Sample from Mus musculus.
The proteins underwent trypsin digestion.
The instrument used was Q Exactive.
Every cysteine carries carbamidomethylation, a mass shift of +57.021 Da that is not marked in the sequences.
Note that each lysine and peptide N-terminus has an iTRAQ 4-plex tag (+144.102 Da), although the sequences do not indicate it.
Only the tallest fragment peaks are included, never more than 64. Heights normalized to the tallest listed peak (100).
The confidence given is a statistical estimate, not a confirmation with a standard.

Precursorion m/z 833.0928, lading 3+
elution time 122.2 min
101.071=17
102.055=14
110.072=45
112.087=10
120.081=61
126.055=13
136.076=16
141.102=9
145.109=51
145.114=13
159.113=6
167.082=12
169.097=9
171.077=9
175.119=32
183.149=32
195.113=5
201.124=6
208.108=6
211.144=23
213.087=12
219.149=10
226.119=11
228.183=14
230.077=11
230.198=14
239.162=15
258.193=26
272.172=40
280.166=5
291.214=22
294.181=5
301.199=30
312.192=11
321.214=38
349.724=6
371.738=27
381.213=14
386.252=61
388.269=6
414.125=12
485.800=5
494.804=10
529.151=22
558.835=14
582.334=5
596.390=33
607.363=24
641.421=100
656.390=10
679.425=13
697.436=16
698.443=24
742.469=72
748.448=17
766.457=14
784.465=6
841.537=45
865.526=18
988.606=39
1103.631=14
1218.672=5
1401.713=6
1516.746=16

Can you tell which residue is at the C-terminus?
Residue: arginine (R).

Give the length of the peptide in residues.
19 residues in total.

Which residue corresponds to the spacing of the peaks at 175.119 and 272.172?
The peaks are 97.053 apart, matching proline (P) with residue mass 97.053.

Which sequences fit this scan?
LQPLTSVDS(ph)DNDFVTPKPR
Match confidence: almost certain

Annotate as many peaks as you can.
{"immonium Q": 101.071, "immonium R-NH3": 112.087, "immonium F": 120.081, "tag ion": 145.109, "y(1)": 175.119, "PL-CO internal": 183.149, "VT internal": 201.124, "PL internal": 211.144, "QP internal": 226.119, "DN internal": 230.077, "a(1)": 230.198, "b(1)": 258.193, "y(2)": 272.172, "PLT-H2O internal": 294.181, "PLT internal": 312.192, "y(4)^2": 321.214, "y(5)^2": 371.738, "b(2)": 386.252, "y(7)-H2O^2": 485.800, "y(7)^2": 494.804, "b(4)": 596.390, "y(4)": 641.421, "b(5)-H2O": 679.425, "b(5)": 697.436, "y(5)": 742.469, "b(6)-H2O": 766.457, "b(6)": 784.465, "y(6)": 841.537, "b(7)-H2O": 865.526, "y(7)": 988.606, "y(8)": 1103.631, "y(11)-H3PO4": 1401.713, "y(12)-H3PO4": 1516.746}

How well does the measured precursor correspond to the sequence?
+2.4 ppm, based on a calculated m/z of 833.0908.

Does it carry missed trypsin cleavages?
Zero missed sites.

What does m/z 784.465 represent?
The peak at m/z 784.465 is the ion b(6), which here means the first 6 residues (LQPLTS), charge 1+.

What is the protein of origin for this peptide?
Condensin complex subunit 1 (Ncapd2, Q8K2Z4), residues 1315 to 1333.